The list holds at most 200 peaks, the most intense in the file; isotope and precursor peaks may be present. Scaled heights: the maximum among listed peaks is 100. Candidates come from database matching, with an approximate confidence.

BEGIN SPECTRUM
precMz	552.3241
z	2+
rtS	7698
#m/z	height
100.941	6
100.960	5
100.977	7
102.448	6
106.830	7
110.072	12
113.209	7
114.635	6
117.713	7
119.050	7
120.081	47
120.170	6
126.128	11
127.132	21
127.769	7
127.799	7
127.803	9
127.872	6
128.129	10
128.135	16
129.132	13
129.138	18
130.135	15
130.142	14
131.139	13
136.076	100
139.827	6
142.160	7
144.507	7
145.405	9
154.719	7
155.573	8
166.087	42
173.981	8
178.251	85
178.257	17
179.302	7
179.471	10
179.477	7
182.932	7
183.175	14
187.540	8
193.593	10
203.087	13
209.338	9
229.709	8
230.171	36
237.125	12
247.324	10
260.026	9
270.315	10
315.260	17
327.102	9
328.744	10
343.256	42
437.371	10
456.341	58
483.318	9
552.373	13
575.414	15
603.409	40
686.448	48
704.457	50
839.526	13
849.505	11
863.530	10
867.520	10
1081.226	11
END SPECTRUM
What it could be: {"[+229.1629]-ILFTYAF": "99%"}
Modifications: a TMT 6/10/11-plex tag on the N-terminus
Molecular formula: C54[13C]4H83N8[15N]O12
Mass error: +6.4 ppm
Intensity explained: 60%
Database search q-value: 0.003
Protein: Uncharacterized protein (Dhaf_3009, B8FYV9)
Position in protein: 138-144
Observed mass: 1102.634 Da
Order not fixed by the main ion series: none
Matched peaks: 136.076 = imm(Y), 456.341 = b(2), 704.457 = b(4), 686.448 = b(4)-H2O, 120.081 = imm(F), 166.087 = y(1), 343.256 = b(1), 603.409 = b(3), 230.171 = whole tag, 127.132 = reporter ion, 129.138 = reporter ion, 315.260 = a(1), 128.135 = reporter ion, 130.135 = reporter ion, 575.414 = a(3), 130.142 = reporter ion, 131.139 = reporter ion, 839.526 = a(5), 129.132 = reporter ion, 237.125 = y(2), 126.128 = reporter ion, 849.505 = b(5)-H2O, 128.129 = reporter ion, 867.520 = b(5)

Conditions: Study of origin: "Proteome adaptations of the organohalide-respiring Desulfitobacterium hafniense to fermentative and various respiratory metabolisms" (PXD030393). Material from Desulfitobacterium hafniense DCB-2 was analysed. Sample details: strain: DCB-2; material: cells; extract: OFF-Gel peptide fraction; fraction: 05. Proteins were subjected to digestion with trypsin. How were the spectra acquired? On Orbitrap Fusion Lumos, using HCD.